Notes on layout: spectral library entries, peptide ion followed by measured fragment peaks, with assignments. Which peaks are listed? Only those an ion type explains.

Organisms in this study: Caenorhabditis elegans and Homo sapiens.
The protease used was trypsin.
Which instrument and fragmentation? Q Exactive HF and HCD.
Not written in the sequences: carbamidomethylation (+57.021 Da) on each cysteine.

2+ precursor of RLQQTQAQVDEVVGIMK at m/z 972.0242
147.113 73 y1
200.102 15 internal QA
245.077 25 internal DE
278.153 100 y2
344.146 23 internal VDE
448.259 66 y4
477.759 23 b8^2+
527.292 28 b9^2+
547.323 35 y5
584.810 14 b10^2+
646.391 14 y6
649.328 55 b11^2+
698.862 25 b12^2+
755.420 14 b6
826.444 18 b7
954.498 43 b8
963.511 21 precursor-17^2+
1053.577 23 b9
1168.613 48 b10
1297.646 75 b11
1396.713 26 b12
1467.794 26 a13
1495.772 27 b13
1552.825 49 b14
1637.884 13 a15
1665.869 19 b15
1796.937 18 b16
Estimated probability: 99%

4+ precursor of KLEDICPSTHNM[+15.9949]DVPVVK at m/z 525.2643
147.113 65 y1
167.082 10 internal PS-18
169.134 32 internal VP-28
185.092 9 internal PS
197.129 39 internal VP
228.170 10 y2-18
239.114 8 internal TH
242.185 14 b2
245.076 8 internal ED
246.181 64 y2
296.198 21 internal VPV
345.248 8 y3
353.218 18 b3-18
358.161 31 internal LED
371.230 32 b3
442.302 72 y4
468.244 19 b4-18
469.233 8 b4-17
486.256 100 b4
495.772 9 y9-64^2+
527.768 14 y9^2+
541.374 28 y5
571.348 29 a5
578.293 12 y10^2+
581.326 13 b5-18
599.341 100 b5
621.810 20 y11^2+
638.340 26 y12-64^2+
670.338 58 y12^2+
917.471 11 y8
Estimated probability: 99%

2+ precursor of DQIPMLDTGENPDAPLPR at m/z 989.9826
175.120 12 y1
216.097 11 a2
226.082 8 b2-18
227.066 17 b2-17
244.093 100 b2
272.172 9 y2
342.183 8 internal IPM
357.177 12 b3
397.210 18 internal DAPL
457.211 18 internal PMLD
482.310 13 y4
553.346 53 y5
765.434 20 y7
811.893 17 y15^2+
879.461 14 y8
1008.500 8 y9
1065.538 23 y10
1166.585 28 y11
1281.603 27 y12
1394.690 20 y13
1525.720 10 y14
1622.779 66 y15
Estimated probability: 99%